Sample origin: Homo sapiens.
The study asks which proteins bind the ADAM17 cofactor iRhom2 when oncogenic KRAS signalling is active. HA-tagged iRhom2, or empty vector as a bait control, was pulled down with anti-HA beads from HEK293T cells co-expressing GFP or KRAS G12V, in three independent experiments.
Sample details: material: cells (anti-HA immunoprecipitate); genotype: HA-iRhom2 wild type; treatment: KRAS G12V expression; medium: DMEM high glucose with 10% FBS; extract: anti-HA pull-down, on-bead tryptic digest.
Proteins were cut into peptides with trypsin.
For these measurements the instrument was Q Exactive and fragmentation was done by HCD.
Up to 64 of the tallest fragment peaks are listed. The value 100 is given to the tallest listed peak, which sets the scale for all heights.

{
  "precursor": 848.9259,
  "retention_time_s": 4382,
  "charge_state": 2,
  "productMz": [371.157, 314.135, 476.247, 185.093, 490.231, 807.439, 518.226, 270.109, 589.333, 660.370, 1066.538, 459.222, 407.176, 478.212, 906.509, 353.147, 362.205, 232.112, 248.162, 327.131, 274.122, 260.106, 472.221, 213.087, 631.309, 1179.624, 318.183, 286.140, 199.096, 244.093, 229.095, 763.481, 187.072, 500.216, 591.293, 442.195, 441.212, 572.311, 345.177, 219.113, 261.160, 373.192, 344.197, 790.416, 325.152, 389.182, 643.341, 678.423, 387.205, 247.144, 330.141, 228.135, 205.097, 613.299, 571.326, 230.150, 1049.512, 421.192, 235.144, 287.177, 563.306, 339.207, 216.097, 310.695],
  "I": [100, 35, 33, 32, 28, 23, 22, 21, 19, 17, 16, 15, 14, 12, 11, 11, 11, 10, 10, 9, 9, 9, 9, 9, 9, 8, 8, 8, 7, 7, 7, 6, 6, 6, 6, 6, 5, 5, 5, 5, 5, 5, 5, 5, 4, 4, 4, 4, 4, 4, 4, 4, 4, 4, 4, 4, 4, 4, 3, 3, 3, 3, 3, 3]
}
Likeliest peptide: [+26.0157]-TGEGFLC[+57.0215]VFAINNTK (fairly high, 85%) or other (very low, 15%)
Error: +4.8 ppm
Bond coverage: 12 of 14
Observed mass: 1695.837 Da
Order not shown by the fragments: T1-G2, T14-K15
Peak labels:
m/z 248.16: y_2
m/z 362.21: y_3
m/z 476.25: y_4
m/z 589.33: y_5
m/z 660.37: y_6
m/z 807.44: y_7
m/z 906.51: y_8
m/z 1066.54: y_9
m/z 1179.62: y_10
m/z 185.09: b_2
m/z 314.14: b_3
m/z 371.16: b_4
m/z 518.23: b_5
m/z 631.31: b_6
m/z 230.15: y_2-H2O
m/z 344.20: y_3-H2O
m/z 345.18: y_3-NH3
m/z 459.22: y_4-NH3
m/z 571.33: y_5-H2O
m/z 572.31: y_5-NH3
m/z 643.34: y_6-NH3
m/z 790.42: y_7-NH3
m/z 1049.51: y_9-NH3
m/z 353.15: b_4-H2O
m/z 500.22: b_5-H2O
m/z 613.30: b_6-H2O
m/z 286.14: a_3
m/z 490.23: a_5
m/z 187.07: int GE
m/z 205.10: int GF
m/z 216.10: int NT
m/z 219.11: int FA
m/z 228.14: int IN
m/z 229.10: int NN
m/z 232.11: int C[+57.0215]V-CO
m/z 244.09: int GEG
m/z 247.14: int VF
m/z 260.11: int C[+57.0215]V
m/z 261.16: int FL
m/z 274.12: int LC[+57.0215]
m/z 318.18: int GFL
m/z 330.14: int NNT
m/z 373.19: int LC[+57.0215]V
m/z 407.18: int C[+57.0215]VF
m/z 421.19: int FLC[+57.0215]
m/z 478.21: int GFLC[+57.0215]